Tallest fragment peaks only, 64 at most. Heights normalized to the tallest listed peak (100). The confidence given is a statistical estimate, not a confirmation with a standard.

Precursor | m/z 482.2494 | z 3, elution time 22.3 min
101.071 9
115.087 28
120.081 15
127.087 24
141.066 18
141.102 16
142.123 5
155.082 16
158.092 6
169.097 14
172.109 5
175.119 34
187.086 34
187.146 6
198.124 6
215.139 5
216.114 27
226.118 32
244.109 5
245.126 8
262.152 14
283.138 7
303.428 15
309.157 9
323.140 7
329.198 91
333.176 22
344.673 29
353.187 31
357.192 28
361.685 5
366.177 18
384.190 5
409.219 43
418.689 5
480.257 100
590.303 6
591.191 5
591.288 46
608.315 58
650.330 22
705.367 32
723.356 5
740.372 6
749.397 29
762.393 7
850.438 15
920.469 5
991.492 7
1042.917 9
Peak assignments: immonium Q = 101.071; immonium F = 120.081; internal-GP-CO = 127.087; internal-PA-CO = 141.102; internal-GP = 155.082; y1-NH3 = 158.092; internal-PA = 169.097; y1 = 175.119; internal-PQ-CO = 198.124; a1 = 216.114; internal-PQ = 226.118; b1 = 244.109; y2-NH3 = 245.126; y2 = 262.152; internal-GPQ = 283.138; a2 = 329.198; y6-NH3++ = 344.673; y6++ = 353.187; b2 = 357.192; internal-TGPQ = 384.190; y3 = 409.219; y4 = 480.257; y5-H2O = 590.303; y5-NH3 = 591.288; y5 = 608.315; y6 = 705.367; b7 = 740.372; y7 = 762.393; y10 = 991.492
First choice: (cam)-WLPAGTGPQAFSR
ID confidence: strong
Backbone bonds with an ion: 10 of 12; Protein match: Vasodilator-stimulated phosphoprotein (VASP, P50552); Residues: 23-35; Measured neutral mass: 1443.726 Da; Order not fixed by the main ion series: A4-T6

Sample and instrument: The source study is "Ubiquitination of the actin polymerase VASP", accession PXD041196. Sample species: Homo sapiens. Sample details: strain: HEK293; material: immunoprecipitated Myc-VASP gel band; genotype: overexpression of Myc-tagged human VASP; treatment: MG-132; dose: 10 µM; time: 1 h; extract: Myc immunoprecipitation. Proteins were proteolysed with trypsin. Precursors were fragmented using HCD; instrument: Q Exactive HF.